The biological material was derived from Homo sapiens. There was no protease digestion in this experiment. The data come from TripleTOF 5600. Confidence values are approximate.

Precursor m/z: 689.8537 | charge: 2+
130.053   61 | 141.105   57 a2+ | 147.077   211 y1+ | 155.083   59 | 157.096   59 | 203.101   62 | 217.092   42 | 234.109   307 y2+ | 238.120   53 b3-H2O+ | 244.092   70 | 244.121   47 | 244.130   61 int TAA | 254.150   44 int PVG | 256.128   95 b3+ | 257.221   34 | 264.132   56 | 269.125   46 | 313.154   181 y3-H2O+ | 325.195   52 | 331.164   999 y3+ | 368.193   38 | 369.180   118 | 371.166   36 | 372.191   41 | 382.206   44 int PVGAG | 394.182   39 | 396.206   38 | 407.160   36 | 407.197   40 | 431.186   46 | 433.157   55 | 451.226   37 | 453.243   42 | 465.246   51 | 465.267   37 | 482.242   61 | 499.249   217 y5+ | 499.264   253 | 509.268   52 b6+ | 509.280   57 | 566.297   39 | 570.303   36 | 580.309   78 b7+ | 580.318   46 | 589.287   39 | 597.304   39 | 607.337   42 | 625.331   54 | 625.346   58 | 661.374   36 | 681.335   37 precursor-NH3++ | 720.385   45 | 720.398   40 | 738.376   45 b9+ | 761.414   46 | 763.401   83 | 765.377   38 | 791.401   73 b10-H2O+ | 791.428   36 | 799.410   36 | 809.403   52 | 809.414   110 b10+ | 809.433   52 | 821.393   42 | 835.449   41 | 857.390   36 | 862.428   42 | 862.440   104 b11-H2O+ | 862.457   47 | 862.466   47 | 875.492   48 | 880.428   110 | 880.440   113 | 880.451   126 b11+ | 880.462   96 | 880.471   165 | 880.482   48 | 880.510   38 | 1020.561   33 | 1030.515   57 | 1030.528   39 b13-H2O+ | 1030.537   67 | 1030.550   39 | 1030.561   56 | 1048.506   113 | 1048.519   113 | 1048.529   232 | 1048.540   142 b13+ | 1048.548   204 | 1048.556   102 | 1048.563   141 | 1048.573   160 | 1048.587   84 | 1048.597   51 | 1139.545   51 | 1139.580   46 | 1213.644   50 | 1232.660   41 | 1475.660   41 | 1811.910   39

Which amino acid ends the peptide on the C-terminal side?
Q = glutamine.

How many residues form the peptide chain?
Residues: 16.

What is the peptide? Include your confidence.
APSPVGAGTAAPAPSQ (secure, 99%)

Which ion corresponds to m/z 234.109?
m/z 234.109 is labelled y2+, which refers to the last 2 residues (SQ), charge 1+.